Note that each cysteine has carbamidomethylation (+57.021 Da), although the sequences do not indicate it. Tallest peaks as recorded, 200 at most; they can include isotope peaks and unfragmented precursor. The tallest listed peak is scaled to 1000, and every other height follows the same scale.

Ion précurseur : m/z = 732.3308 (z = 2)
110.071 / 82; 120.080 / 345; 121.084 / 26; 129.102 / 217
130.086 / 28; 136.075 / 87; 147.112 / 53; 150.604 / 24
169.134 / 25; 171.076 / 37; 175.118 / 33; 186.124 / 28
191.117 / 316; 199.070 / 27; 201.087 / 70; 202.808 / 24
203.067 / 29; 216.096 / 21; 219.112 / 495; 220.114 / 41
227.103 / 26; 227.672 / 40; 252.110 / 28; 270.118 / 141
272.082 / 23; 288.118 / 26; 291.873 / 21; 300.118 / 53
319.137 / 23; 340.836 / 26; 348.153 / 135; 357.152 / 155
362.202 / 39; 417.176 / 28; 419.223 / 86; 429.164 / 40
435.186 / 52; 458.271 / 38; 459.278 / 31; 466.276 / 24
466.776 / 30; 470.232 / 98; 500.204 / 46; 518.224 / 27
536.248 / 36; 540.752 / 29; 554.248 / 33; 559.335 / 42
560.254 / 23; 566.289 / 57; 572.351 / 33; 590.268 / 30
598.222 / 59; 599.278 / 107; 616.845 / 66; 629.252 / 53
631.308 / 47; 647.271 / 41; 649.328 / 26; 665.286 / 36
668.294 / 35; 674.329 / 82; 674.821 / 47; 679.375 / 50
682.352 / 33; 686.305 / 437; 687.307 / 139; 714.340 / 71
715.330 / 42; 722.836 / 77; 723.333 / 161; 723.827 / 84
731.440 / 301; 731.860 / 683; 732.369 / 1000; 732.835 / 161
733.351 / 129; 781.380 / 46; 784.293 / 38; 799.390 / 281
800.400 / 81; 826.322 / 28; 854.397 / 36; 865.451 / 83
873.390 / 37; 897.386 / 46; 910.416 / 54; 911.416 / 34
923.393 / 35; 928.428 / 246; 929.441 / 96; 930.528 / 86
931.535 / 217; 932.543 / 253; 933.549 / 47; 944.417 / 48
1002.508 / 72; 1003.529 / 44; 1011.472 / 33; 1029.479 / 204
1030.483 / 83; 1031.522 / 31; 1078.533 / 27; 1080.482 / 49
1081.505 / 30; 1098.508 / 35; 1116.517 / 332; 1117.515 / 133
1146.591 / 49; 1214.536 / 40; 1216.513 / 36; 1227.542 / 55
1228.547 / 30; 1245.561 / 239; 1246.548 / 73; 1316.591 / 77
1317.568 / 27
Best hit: FAESTEISELSHN
How sure: 0.99
Alternatives: none
Monoisotopic mass: 1462.6576 Da; Error: -7.2 ppm; Matched intensity: 45%; Cleavages seen: 11 of 12; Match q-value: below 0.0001; Source protein: Thioredoxin domain-containing protein 12 (TXNDC12, O95881); Position in protein: 76-88; Protein's organism: Homo sapiens; Specificity: one end was not made by the enzyme
Interpreted peaks:
  110.071 Imm-H
  120.080 Imm-F
  121.084 Imm-F isotope
  191.117 a2
  201.087 internal AE
  219.112 b2
  220.114 b2 isotope
  252.110 y2-H2O
  270.118 y2
  288.118 internal AES
  348.153 b3
  357.152 y3
  417.176 b4-H2O
  435.186 b4
  470.232 y4
  518.224 b5-H2O
  599.278 y5
  647.271 b6-H2O
  665.286 b6
  668.294 y6-H2O
  686.305 y6
  687.307 y6 isotope
  723.333 precursor-H2O++
  781.380 y7-H2O
  799.390 y7
  800.400 y7 isotope
  910.416 y8-H2O
  911.416 y8-H2O isotope
  928.428 y8
  1011.472 y9-H2O
  1029.479 y9
  1030.483 y9 isotope
  1098.508 y10-H2O
  1116.517 y10
  1117.515 y10 isotope
  1227.542 y11-H2O
  1228.547 y11-H2O isotope
  1245.561 y11
  1316.591 y12

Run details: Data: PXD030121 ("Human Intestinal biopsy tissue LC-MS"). Biological source: Homo sapiens. Conditions of this sample: material: colon biopsy tissue; clinical group: severe ulcerative colitis; treatment: none (no infliximab history). enzyme=trypsin. The instrument in this experiment was Orbitrap Exploris 480; ions were fragmented by HCD.